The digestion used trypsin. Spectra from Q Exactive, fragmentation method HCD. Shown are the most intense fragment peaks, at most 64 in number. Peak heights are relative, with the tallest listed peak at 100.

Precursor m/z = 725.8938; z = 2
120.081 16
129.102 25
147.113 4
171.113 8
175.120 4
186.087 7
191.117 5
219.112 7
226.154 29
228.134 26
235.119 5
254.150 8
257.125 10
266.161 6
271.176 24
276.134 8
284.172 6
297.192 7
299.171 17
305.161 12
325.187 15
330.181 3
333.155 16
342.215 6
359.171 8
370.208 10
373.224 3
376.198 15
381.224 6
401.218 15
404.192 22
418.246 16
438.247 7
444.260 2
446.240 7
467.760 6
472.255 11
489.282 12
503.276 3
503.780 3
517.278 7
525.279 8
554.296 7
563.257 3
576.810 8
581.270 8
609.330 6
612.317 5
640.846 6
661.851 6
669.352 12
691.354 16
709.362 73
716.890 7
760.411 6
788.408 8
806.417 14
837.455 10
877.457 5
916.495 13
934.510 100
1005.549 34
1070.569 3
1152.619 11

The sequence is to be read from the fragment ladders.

Precursor record: m/z 725.8938 | charge 2+ | neutral mass 1449.773 Da.

y ions in order from the C-terminus, measured from water plus a proton (19.018):
y1 147.113: +128.095 = K
y2 284.172: +137.059 = H
y3 381.224: +97.052 = P
y4 438.247: +57.023 = G
y5 525.279: +87.032 = S
y6 612.317: +87.038 = S
y7 709.362: +97.045 = P
y8 837.455: +128.093 = K
y9 934.510: +97.055 = P
y10 1005.549: +71.039 = A
y11 1152.619: +147.070 = F
From the last y ion to the whole peptide (MH+): 298.16 = a gap, not read here

b series, read from the N-terminus, starting from a proton (1.007):
b2 171.113: +170.106 = a gap that may be A + V, or G + L/I (this step gives no order)
b3 228.134: +57.021 = G
b4 299.171: +71.037 = A
b5 446.240: +147.069 = F
b6 517.278: +71.038 = A
b ion 1070.569: +553.291 = a gap, not read here
Interval from the last b ion to the full peptide (MH+ less H2O): 362.20 = a gap, not read here

Reading, N- to C-terminus: <170.106>GAFAPKPSSGPHK (unresolved stretches are given as masses).

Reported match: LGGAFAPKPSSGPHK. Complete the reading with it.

LG accounts for the 170.106 gap (calc. 170.106).
Total: 1449.773 Da calculated, 1449.773 Da from the precursor.

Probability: 99%
Peak labels: 934.510: y(9), 709.362: y(7), 1005.549: y(10), 226.154: int PK, 228.134: b(3), 129.102: y(1)-18, 271.176: a(4), 299.171: b(4), 418.246: a(5), 120.081: imm(F), 691.354: y(7)-18, 333.155: int GGAF, 916.495: y(9)-18, 669.352: y(14)^2, 489.282: a(6), 1152.619: y(11), 837.455: y(8), 276.134: int GAF, 576.810: y(11)^2, 525.279: y(5), 171.113: b(2), 446.240: b(5), 554.296: int PKPSSG, 517.278: b(6), 186.087: int GGA, 716.890: prec-18^2, 297.192: int APK, 219.112: int AF, 438.247: y(4), 381.224: y(3), 467.760: y(9)^2, 266.161: y(2)-18, 640.846: y(13)^2, 284.172: y(2), 612.317: y(6), 235.119: int PH, 191.117: int AF-28, 147.113: y(1), 563.257: int PSSGPH, 1070.569: b(12), 503.780: y(10)^2 M+1, 503.276: y(10)^2, 444.260: int FAPK